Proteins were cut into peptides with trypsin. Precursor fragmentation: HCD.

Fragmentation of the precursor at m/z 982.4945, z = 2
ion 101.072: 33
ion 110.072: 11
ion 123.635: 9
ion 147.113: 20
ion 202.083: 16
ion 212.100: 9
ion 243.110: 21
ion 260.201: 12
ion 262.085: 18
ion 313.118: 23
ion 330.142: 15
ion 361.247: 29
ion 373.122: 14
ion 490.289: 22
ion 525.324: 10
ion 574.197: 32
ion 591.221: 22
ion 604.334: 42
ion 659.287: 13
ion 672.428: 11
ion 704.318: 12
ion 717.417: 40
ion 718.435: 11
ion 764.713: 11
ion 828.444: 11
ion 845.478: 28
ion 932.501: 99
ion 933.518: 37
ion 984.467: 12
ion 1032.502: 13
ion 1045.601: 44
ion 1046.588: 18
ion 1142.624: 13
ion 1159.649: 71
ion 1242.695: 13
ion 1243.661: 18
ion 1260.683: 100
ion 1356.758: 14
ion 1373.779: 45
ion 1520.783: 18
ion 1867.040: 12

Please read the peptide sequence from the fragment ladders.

Precursor at m/z 982.4945 and 2+, hence neutral mass 1962.974 Da.

y series (read from the C-terminus; start 19.018, water plus a proton):
y1 147.113: +128.095 = K
y2 260.201: +113.088 = L/I
y3 361.247: +101.046 = T
y4 490.289: +129.042 = E
y5 604.334: +114.045 = N
y6 717.417: +113.083 = L/I
y7 845.478: +128.061 = Q
y8 932.501: +87.023 = S
y9 1045.601: +113.100 = L/I
y10 1159.649: +114.048 = N
y11 1260.683: +101.034 = T
y12 1373.779: +113.096 = L/I
From the final y ion to the whole peptide (MH+): 590.20 = unidentified residues

b series | from N-terminus | start H+ (1.007):
b2 202.083: +201.076 = a mass that would fit N + S
b3 330.142: +128.059 = Q
b5 591.221: +261.079 = a mass that would fit M(+15.99) + N

The steps fix {201.076}Q{261.079}LTNLSQLNETLK, where a mass stands for residues that they leave open. L is written for L/I.

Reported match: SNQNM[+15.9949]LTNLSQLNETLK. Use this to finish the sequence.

SN accounts for the 201.076 gap (calc. 201.075).
NM[+15.9949] accounts for the 261.079 gap (calc. 261.078).
Whole peptide: calculated 1962.968 Da, measured 1962.974.

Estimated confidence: very high
Fragment annotation:
imm Q 101.072
y1 147.113
b2 202.083
int. NQ 243.110
y2 260.201
int. NM[+15.9949] 262.085
b3-NH3 313.118
b3 330.142
y3 361.247
y4 490.289
b5-NH3 574.197
b5 591.221
y5 604.334
y6 717.417
y7-NH3 828.444
y7 845.478
y8 932.501
y9 1045.601
y10-NH3 1142.624
y10 1159.649
y11-NH3 1243.661
y11 1260.683
y12-NH3 1356.758
y12 1373.779